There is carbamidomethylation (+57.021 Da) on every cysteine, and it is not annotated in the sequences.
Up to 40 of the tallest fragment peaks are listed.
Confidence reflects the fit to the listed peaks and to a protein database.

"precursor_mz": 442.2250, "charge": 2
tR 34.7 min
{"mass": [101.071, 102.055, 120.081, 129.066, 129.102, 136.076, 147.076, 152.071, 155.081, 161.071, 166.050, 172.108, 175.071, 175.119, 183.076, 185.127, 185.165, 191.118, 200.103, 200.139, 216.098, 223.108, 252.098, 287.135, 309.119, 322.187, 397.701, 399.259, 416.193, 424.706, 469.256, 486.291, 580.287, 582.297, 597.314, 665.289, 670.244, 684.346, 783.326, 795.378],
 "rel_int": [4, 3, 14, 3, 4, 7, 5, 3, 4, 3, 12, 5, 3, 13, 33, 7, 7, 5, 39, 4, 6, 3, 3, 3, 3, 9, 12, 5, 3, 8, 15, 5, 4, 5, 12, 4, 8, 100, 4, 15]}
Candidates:
1) AQSQFFR, confident, 99%
Monoisotopic mass: 882.4348 Da
Precursor mass error: +0.7 ppm
Matched intensity: 70%
Protein match: Angiomotin-like protein 1 (AMOTL1, Q8IY63)
Taxon: Homo sapiens
Order taken from the database: A1-Q2
Peak annotations: 101.07 -> immonium Q | 120.08 -> immonium F | 172.11 -> a2+ | 175.12 -> y1+ | 183.08 -> b2-NH3+ | 200.10 -> b2+ | 216.10 -> internal QS | 287.14 -> b3+ | 322.19 -> y2+ | 397.70 -> y6-H2O++ | 469.26 -> y3+ | 580.29 -> y4-NH3+ | 597.31 -> y4+ | 684.35 -> y5+ | 795.38 -> y6-NH3+

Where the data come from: The biological source of the sample is Homo sapiens. Sample details: material: cells; strain: 143B.TK- and its rho0 derivative (mixed); method: SILAC labelling, Q Exactive; silac mix: rho0 cells versus parental 143B.TK- cells. Digested with trypsin. Fragmented using HCD.